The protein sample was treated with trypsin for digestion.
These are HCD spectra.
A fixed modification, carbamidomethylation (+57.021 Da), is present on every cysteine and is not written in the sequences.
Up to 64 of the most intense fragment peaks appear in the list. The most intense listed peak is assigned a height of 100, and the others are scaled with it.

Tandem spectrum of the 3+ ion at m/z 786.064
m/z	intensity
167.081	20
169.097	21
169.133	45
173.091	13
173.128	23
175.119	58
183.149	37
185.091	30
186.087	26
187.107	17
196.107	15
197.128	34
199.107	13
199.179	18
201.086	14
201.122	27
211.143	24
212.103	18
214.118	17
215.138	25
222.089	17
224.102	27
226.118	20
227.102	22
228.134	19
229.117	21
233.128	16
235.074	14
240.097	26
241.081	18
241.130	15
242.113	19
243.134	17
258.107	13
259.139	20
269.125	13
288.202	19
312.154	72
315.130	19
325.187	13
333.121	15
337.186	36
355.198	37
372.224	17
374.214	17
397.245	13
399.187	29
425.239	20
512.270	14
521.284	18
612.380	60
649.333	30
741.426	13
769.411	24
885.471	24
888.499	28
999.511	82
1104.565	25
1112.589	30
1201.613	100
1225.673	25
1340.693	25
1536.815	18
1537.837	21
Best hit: ASM[Oxidation]GQELSPVDLINVHQFAQR (secure)
PTMs: oxidation on M3
Calculated monoisotopic mass: 2355.1641 Da
Bond coverage: 10 of 20
Order not shown by the fragments: A1-S8, P9-V10, V15-H16, A19-Q20
Fragment annotation: 175.119 [y(1)], 242.113 [b(3)-CH4SO], 312.154 [PVD internal], 315.130 [GQE internal], 333.121 [M[Oxidation]GQ internal], 374.214 [y(3)], 397.245 [LSPV internal], 399.187 [SPVD internal], 425.239 [PVDL internal], 521.284 [y(4)], 649.333 [y(5)], 885.471 [y(7)], 999.511 [y(8)], 1112.589 [y(9)], 1225.673 [y(10)], 1340.693 [y(11)], 1536.815 [y(13)]